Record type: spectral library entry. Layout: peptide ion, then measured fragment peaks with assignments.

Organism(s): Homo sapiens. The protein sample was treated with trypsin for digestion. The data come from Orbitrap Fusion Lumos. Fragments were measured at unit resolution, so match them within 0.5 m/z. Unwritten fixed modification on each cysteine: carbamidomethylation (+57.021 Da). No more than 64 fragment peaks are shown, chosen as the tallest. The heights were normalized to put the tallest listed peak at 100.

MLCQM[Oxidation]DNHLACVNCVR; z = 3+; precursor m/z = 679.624
172.16[30]
175.16[11] y1
180.91[5]
217.17[100] a2
218.16[10]
242.27[5]
245.15[16] b2
272.17[16]
274.08[8] y2
289.14[11]
323.26[9]
347.79[6]
356.46[9]
373.38[9]
387.58[6]
402.56[13]
403.18[7]
405.32[6] b3
417.03[7]
436.08[9]
469.30[7]
471.36[8]
476.17[6]
501.34[8]
531.11[11]
533.34[6] b4
538.11[8]
548.24[16] y4
562.41[6]
594.18[6]
598.68[6]
618.22[8]
630.43[6]
647.52[9]
661.26[9]
662.29[7]
717.90[10]
739.70[5]
753.69[8]
773.55[5]
784.95[9]
802.08[10]
806.38[10]
807.34[19] y6
808.40[24]
817.31[9] y13 2+
865.28[9]
878.51[49] y7
879.61[24] y7 isotope
880.53[9]
896.86[9] y14 2+
897.47[17]
914.92[8]
922.08[8]
948.98[6]
954.60[11]
958.48[6]
969.48[8]
991.60[10] y8
992.54[5] y8 isotope
1001.39[6]
1128.41[7]
1129.64[7]
1242.54[5] y10
Reliability: 99%

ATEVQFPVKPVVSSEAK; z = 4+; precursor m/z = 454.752
147.18[20] y1
155.10[20] b2-H2O
157.10[4]
169.16[45]
170.17[5]
173.12[19] b2
175.14[6]
183.19[16]
187.15[7]
197.20[28]
200.19[8] y2-H2O
201.19[18] y2-NH3 or b4 2+
203.19[6]
211.21[10]
213.11[6]
217.24[9]
218.16[40] y2
219.16[7]
228.20[22]
229.18[8]
231.15[17]
245.13[5]
247.27[12]
248.23[5]
284.18[44] b3-H2O
286.19[9]
296.46[12]
302.18[30] b3
325.26[29]
339.21[15]
347.21[11] y3
357.23[14]
373.26[14] a4
381.18[11] y11 3+
383.25[10] b4-H2O
401.26[25] b4
408.87[10] y8 2+
434.25[25] y4
435.30[8] y4 isotope
472.68[21] y9 2+ or y13 3+
473.43[10]
511.34[11] b5-H2O
521.34[100] y5
522.35[36]
529.29[12] b5
570.85[19] y11 2+
571.50[27]
599.34[5]
620.37[25] y6
621.36[10] y6 isotope
645.12[9]
658.45[5] b6-H2O
668.49[8]
676.37[6] b6
700.60[5]
719.43[4] y7
796.50[5]
798.46[6] y8-H2O
799.43[5]
816.51[79] y8
817.49[39] y8 isotope
818.46[10]
944.57[15] y9
945.64[11] y9 isotope
Reliability: 99%